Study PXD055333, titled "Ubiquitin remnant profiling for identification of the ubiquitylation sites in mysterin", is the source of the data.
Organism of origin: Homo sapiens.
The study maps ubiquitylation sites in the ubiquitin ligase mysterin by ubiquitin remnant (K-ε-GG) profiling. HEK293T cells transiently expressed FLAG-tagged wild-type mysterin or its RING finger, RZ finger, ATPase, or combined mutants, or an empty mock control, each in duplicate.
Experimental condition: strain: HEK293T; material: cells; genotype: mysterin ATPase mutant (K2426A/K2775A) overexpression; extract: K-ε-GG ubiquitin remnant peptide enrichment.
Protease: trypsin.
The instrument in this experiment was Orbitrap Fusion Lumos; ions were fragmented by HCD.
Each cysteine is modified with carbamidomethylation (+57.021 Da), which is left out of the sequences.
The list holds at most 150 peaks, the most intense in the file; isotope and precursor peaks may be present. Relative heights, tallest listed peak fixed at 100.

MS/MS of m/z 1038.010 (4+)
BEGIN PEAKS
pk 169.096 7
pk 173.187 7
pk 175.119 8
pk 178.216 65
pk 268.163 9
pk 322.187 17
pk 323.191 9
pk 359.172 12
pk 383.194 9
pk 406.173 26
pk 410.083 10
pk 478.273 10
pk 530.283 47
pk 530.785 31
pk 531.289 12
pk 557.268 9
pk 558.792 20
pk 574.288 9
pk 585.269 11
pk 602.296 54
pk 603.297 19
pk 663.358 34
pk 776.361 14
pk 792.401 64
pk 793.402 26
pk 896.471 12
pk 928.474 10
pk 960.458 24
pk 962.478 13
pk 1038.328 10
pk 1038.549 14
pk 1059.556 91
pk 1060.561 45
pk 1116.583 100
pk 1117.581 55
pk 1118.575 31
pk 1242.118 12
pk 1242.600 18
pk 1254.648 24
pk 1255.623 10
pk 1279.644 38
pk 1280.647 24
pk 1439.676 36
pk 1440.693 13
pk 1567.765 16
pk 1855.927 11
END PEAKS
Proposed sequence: YGGQPVPNFPSK(gg)LQVEPAVDTSGVQCYGPGIEGQGVFR
Conf.: probable, 90%
Modified residues: a diglycine remnant of ubiquitin on K12 | Calculated monoisotopic mass: 4148.0062 Da | Share of listed intensity explained: 78% | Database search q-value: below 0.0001 | Protein: Filamin-A (FLNA, P21333) | Residues: 1235-1272 | Neutral mass: 4148.011 Da | Stretches of unproven order: Y1-Q4, P5-V6, P7-F9, P10-E16, P17-G23, V24-Q25, P29-I31, G33-Q34, G35-V36
What each peak is: 1116.583: y11, 1059.556: y10, 792.401: y7, 1117.581: y11 13C, 602.296: b6, 530.283: y10^2+, 1060.561: y10 13C, 1279.644: y12, 1439.676: y13, 663.358: y6, 1118.575: y11 13C2, 530.785: y10^2+ 13C, 793.402: y7 13C, 406.173: b4, 960.458: b9, 1280.647: y12 13C, 558.792: y11^2+, 603.297: b6 13C, 322.187: y2, 531.289: y10^2+ 13C2, 1242.118: b23^2+, 359.172: internal PNF, 585.269: b6-NH3, 1855.927: b16, 928.474: b16^2+, 478.273: y4, 383.194: internal PAVD, 323.191: y2 13C, 175.119: y1, 169.096: internal PA